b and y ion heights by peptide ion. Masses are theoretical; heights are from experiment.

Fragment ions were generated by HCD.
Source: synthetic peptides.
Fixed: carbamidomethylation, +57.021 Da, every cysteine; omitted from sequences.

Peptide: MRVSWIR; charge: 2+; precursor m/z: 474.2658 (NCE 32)
175.119 ... 999 "y1"
288.149 ... 200 "b2"
288.203 ... 70 "y2"
330.668 ... 70 "b5^2"
387.217 ... 30 "b3"
408.746 ... 90 "y6^2"
561.314 ... 450 "y4"
660.383 ... 769 "y5"
773.413 ... 470 "b6"

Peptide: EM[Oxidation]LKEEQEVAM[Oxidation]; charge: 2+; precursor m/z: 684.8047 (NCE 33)
166.053 ... 999 "y1"
237.090 ... 829 "y2"
277.085 ... 80 "b2"
336.159 ... 40 "y3"
390.169 ... 40 "b3"
517.229 ... 80 "b8^2"
518.264 ... 20 "b4"
647.307 ... 30 "b5"
904.408 ... 20 "b7"
979.440 ... 20 "y8"
1033.451 ... 110 "b8"
1092.524 ... 20 "y9"
1132.519 ... 80 "b9"
1203.556 ... 40 "b10"

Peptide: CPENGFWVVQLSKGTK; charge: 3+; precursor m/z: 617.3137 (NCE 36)
147.113 ... 462 "y1"
305.182 ... 505 "y3"
387.133 ... 226 "b3"
433.277 ... 311 "y4"
501.176 ... 86 "b4"
520.309 ... 730 "y5"
558.198 ... 333 "b5"
633.393 ... 859 "y6"
675.382 ... 97 "y12^2"
705.266 ... 655 "b6"
761.452 ... 687 "y7"
860.520 ... 999 "y8"
891.345 ... 279 "b7"
959.588 ... 311 "y9"
990.414 ... 290 "b8"
1145.668 ... 86 "y10"

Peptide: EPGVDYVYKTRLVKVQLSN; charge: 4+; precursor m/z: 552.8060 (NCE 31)
133.061 ... 360 "y1"
220.093 ... 146 "y2"
333.177 ... 27 "y3"
461.235 ... 40 "y4"
483.624 ... 13 "y12^3"
516.647 ... 40 "y13^3"
560.304 ... 40 "y5"
571.002 ... 186 "y14^3"
579.354 ... 107 "y10^2"
609.344 ... 719 "y15^3"
642.367 ... 67 "y16^3"
643.401 ... 107 "y11^2"
661.374 ... 999 "y17^3"
688.399 ... 40 "y6"
693.725 ... 40 "y18^3"
724.933 ... 293 "y12^2"
774.467 ... 173 "y13^2"
855.999 ... 107 "y14^2"
913.512 ... 266 "y15^2"